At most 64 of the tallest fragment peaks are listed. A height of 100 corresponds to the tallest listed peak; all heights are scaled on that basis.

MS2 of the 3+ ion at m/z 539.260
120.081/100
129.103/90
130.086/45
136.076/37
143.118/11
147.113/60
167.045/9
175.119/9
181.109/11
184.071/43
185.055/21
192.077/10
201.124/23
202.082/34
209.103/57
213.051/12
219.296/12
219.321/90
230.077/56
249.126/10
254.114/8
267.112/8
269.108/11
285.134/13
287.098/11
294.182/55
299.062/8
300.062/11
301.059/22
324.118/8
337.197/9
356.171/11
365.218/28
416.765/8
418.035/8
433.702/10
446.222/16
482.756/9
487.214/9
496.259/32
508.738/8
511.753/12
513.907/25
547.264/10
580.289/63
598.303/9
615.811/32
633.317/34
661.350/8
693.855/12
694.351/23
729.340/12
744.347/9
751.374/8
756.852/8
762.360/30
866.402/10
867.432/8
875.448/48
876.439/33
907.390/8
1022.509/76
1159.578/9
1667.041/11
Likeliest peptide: NN(+0.98)GVAHFLEHMAFK
ID confidence: 0.90
Could also be: N(+0.98)NGVAHFLEHMAFK (0.05)
The fragments leave the site open.
Modified residues: deamidation on N2; Theoretical neutral mass: 1614.7613 Da; Bonds covered: 12 of 13; From protein: Mitochondrial-processing peptidase subunit beta (UQCR-C1, Q9VFF0); Precursor neutral mass: 1614.758 Da
Peak labels (best match): immonium F 120.081, y1-H2O 129.103, y1-NH3 130.086, y1 147.113, internal AH-CO 181.109, a2 202.082, internal AH 209.103, b2-NH3 213.051, b2 230.077, internal HM 269.108, internal HF 285.134, b3 287.098, y2 294.182, internal AHF 356.171, y3 365.218, internal HMAF 487.214, y4 496.259, y9++ 580.289, y10++ 615.811, y5 633.317, y12++ 693.855, y6-H2O 744.347, y6 762.360, y7 875.448, y8 1022.509, y9 1159.578

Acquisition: This sample is of Drosophila melanogaster origin. Dissected flight muscle (30 flies per sample) processed with iST kit (trypsin); peptides separated on 25 cm C18 nanoLC column, 100 min gradient; Q Exactive HF, data-dependent top-10 acquisition, label-free. For digestion, trypsin was used. Setup: Q Exactive HF, HCD.